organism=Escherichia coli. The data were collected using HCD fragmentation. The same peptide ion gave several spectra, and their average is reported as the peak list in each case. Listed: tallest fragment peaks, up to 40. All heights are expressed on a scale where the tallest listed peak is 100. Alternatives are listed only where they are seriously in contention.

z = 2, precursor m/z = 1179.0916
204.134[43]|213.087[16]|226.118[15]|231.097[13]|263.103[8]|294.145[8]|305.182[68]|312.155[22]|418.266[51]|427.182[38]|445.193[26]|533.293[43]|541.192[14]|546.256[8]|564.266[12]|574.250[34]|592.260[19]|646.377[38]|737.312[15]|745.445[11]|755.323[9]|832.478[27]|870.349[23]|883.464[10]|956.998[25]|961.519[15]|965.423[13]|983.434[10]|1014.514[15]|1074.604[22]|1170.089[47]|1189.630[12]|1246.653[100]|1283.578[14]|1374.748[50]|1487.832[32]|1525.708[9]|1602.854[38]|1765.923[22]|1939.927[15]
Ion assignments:
* 204.134 = y2
* 213.087 = b2-H2O
* 231.097 = b2
* 263.103 = DF internal
* 305.182 = y3
* 312.155 = b3-H2O
* 418.266 = y4
* 427.182 = b4-H2O
* 445.193 = b4
* 533.293 = y5
* 541.192 = DFYD internal
* 564.266 = a5
* 574.250 = b5-H2O
* 592.260 = b5
* 646.377 = y6
* 737.312 = b6-H2O
* 745.445 = y7
* 755.323 = b6
* 832.478 = y8
* 870.349 = b7
* 883.464 = y16++
* 956.998 = y17++
* 961.519 = y9
* 965.423 = b8-H2O
* 983.434 = b8
* 1014.514 = y18++
* 1074.604 = y10
* 1170.089 = precursor-H2O++
* 1189.630 = y11
* 1246.653 = y12
* 1283.578 = b11
* 1374.748 = y13
* 1487.832 = y14
* 1525.708 = b13
* 1602.854 = y15
* 1765.923 = y16
* 1939.927 = b17
Possible identities:
1. ETVDFYDLKGDLESVLDLTGK: secure
Modifications: none; Molecular formula: C105H165N23O38; Theoretical neutral mass: 2356.1686 Da; Share of listed intensity explained: 97%